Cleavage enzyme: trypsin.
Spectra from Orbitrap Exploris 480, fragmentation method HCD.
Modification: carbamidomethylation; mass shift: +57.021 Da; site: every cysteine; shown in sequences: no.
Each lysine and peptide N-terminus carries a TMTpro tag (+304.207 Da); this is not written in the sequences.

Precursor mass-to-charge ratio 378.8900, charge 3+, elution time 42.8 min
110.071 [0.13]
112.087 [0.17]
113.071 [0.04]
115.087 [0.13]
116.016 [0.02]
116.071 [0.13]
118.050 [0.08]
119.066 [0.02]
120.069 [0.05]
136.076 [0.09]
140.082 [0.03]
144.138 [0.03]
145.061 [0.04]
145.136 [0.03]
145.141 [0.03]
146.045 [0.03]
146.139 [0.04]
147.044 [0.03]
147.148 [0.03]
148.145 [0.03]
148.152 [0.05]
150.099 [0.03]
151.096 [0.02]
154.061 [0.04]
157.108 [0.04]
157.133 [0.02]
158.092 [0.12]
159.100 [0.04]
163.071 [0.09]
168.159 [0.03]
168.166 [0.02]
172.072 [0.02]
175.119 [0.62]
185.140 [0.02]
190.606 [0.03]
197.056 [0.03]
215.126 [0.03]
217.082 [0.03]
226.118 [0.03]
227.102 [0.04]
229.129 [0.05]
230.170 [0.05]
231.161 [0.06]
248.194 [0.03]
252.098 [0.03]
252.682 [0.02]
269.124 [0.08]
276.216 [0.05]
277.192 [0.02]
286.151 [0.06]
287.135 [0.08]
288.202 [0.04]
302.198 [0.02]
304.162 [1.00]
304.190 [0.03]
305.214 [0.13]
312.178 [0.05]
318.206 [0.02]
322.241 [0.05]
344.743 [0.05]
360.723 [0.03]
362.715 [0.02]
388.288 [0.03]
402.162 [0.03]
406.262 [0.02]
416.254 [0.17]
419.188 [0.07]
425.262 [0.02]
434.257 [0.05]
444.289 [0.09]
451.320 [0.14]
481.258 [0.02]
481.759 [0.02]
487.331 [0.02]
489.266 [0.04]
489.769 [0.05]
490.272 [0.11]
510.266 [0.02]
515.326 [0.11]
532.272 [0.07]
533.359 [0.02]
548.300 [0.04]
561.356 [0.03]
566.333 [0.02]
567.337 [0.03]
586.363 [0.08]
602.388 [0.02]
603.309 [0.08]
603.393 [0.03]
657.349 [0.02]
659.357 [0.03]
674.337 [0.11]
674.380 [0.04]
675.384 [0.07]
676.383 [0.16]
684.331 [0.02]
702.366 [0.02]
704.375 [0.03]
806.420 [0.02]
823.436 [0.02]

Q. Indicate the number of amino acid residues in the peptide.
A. 7 residues in total.

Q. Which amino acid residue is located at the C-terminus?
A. R = arginine.

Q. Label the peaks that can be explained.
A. 175.119 [y1]; 304.162 [y2]; 419.188 [y3]; 532.272 [y4]; 603.309 [y5]; 231.161 [b1^2]; 603.393 [b3]; 302.198 [b3^2]; 416.254 [b5^2]; 157.108 [y1-H2O]; 158.092 [y1-NH3]; 286.151 [y2-H2O]; 287.135 [y2-NH3]; 402.162 [y3-NH3]; 515.326 [b2-NH3]; 586.363 [b3-NH3]; 112.087 [imm R-NH3]; 305.214 [tag ion]

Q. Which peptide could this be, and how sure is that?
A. RAALDER
Est. probability: 0.99

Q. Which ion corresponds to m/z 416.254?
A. m/z 416.254 corresponds to b5^2, i.e. the first 5 residues (RAALD), charge 2+.

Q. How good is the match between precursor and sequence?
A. Calculation gives m/z 378.8899, hence an error of +0.4 ppm.

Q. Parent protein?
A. Scaffold attachment factor B1 (SAFB, Q15424), residues 729 to 735.

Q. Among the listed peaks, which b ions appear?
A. b1, b3 and b5.